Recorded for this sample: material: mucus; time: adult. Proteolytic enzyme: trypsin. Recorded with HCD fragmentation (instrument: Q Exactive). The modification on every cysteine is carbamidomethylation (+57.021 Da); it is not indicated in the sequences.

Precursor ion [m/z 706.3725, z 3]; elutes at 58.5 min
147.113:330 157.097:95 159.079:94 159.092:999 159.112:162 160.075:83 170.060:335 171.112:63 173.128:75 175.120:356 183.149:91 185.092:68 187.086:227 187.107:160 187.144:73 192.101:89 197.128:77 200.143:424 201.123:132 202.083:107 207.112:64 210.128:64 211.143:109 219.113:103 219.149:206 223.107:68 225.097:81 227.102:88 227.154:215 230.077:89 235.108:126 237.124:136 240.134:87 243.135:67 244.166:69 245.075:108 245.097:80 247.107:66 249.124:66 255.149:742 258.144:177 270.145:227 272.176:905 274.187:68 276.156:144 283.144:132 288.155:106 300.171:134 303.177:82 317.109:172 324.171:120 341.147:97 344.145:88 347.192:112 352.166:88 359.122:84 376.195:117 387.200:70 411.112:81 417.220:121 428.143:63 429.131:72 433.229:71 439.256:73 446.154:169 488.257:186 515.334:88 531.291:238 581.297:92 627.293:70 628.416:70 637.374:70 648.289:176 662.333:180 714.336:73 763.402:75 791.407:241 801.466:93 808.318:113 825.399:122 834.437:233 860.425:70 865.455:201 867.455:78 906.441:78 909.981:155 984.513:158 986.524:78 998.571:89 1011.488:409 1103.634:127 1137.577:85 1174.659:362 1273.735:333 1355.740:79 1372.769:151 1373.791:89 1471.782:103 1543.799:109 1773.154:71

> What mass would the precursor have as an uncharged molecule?
M = (m/z − 1.00728) × 3 = 2116.096 Da.

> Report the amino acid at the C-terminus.
Lysine, symbol K.

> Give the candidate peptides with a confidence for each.
WLSNDEVVALRPGVSFAEK (prob. 99%)

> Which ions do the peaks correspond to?
immonium W (159.092) | a2 (272.176) | y11 (1174.659) | y12 (1273.735) | y1 (147.113) | y8 (834.437) | y2-H2O (258.144) | int(SND) (317.109) | int(SNDE) (446.154) | y13 (1372.769) | y2 (276.156) | b2 (300.171) | y10 (1103.634) | y3 (347.192) | y5 (581.297) | int(DEV) (344.145) | int(NDE) (359.122) | b3 (387.200) | y12++ (637.374)